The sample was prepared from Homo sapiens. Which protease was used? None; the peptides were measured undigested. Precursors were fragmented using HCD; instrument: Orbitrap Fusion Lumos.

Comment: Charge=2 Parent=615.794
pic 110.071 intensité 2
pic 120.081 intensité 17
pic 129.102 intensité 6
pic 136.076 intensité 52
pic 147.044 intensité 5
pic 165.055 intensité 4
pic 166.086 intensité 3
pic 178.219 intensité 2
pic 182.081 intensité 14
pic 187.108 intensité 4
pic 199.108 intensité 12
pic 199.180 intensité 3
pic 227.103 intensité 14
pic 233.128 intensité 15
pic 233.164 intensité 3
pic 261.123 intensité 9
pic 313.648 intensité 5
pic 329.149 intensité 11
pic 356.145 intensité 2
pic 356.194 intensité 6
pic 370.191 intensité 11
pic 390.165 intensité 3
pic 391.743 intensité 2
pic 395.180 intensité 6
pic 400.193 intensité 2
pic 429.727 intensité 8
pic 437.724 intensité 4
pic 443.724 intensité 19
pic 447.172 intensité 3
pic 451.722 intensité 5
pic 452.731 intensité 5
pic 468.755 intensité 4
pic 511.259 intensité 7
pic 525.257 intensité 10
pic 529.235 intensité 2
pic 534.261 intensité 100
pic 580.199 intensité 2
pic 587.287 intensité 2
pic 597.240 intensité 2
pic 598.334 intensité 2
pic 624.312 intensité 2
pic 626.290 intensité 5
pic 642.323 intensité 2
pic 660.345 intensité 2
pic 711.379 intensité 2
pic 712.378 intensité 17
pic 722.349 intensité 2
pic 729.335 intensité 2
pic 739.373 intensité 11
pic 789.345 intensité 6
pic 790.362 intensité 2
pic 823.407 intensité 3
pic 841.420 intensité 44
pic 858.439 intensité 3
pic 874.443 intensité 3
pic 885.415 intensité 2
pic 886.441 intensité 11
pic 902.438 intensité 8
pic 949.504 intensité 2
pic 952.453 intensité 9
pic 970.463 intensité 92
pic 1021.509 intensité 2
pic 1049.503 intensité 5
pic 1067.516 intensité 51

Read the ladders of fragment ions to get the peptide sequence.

Taking the precursor at m/z 615.794 with its charge of 2+, we get a neutral mass of 1229.573 Da.

With water plus a proton (19.018) as the starting point, the y ladder from the C-terminus reads:
y1 182.081: +163.063 = Y
y2 329.149: +147.068 = F
y4 598.334: +269.185 = a gap that fits L/I + R (order open)
y5 712.378: +114.044 = N
y6 841.420: +129.042 = E
y7 970.463: +129.043 = E
y8 1067.516: +97.053 = P
From the last y ion up to MH+: 163.06 = Y

b series (read from the N-terminus; start 1.007, a proton):
b2 261.123: +260.116 = a gap that fits L/I + M(+15.99), or P + Y (order open)
b3 390.165: +129.042 = E
b? 789.345: +399.180 = residues left unassigned
b? 902.438: +113.093 = L/I
b? 1049.503: +147.065 = F
Taking water and the last b ion from MH+ leaves 163.07 = Y

b 789.345 plus y 598.334 differs from the neutral mass plus two protons by 156.09 = R

Matched to YPEENRIFY, 1229.572 Da calc. The ladders do not distinguish L from I.

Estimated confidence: almost certain, 99%
Assignments: immonium F (120.081), immonium Y (136.076), y1 (182.081), int(PE-CO) (199.108), int(PE) (227.103), a2 (233.128), b2 (261.123), y2 (329.149), int(PEE) (356.145), b3 (390.165), b6++ (395.180), int(ENR) (400.193), b7++ (451.722), b8++ (525.257), int(EENR) (529.235), y8++ (534.261), y4 (598.334), int(PEENR) (626.290), y5 (712.378), int(PEENRI) (739.373), b6 (789.345), y6-H2O (823.407), y6 (841.420), a7 (874.443), b7-NH3 (885.415), b7 (902.438), y7-H2O (952.453), y7 (970.463), a8 (1021.509), b8 (1049.503), y8 (1067.516)